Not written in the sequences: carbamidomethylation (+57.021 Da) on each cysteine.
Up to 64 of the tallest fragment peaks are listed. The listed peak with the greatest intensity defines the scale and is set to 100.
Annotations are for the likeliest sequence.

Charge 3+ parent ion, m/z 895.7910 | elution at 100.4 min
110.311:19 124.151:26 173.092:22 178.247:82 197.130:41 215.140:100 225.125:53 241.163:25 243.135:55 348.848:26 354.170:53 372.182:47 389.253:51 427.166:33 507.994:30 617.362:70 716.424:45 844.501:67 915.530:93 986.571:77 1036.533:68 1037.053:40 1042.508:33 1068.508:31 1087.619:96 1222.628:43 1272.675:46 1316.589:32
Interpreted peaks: 389.253 y3, 617.362 y5, 716.424 y6, 844.501 y7, 915.530 y8, 986.571 y9, 1087.619 y10, 1272.675 y13, 1036.533 y20²⁺, 243.135 b2, 372.182 b3, 225.125 b2-H2O, 354.170 b3-H2O, 215.140 a2, 173.092 int(AT)
Top candidate: ELEELGEKLDEQGGATAAQVEVNKK
Estimated probability: 90%
Mods: none; Theoretical neutral mass: 2684.3505 Da; Error: +0.3 ppm; Explained intensity: 67%; Bonds covered: 11 of 24; Protein: Myosin-4 (unc-54, P02566); Protein's organism: Caenorhabditis elegans; Residues whose order the peaks leave open: E1-L2, E4-L5, G6-Q12, G13-A15, E21-V22, N23-K25

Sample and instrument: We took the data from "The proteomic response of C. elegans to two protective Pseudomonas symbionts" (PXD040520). Source organism: Caenorhabditis elegans. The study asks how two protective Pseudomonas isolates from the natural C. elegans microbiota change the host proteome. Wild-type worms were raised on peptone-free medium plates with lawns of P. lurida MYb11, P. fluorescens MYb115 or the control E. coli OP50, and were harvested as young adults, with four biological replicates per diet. Recorded for this sample: material: whole body; genotype: wild type; treatment: Pseudomonas lurida MYb11; time: 12 h post L4 (young adult); medium: peptone-free medium plates. Peptides were produced with trypsin as the protease. Data were collected with HCD fragmentation on Orbitrap Fusion Lumos.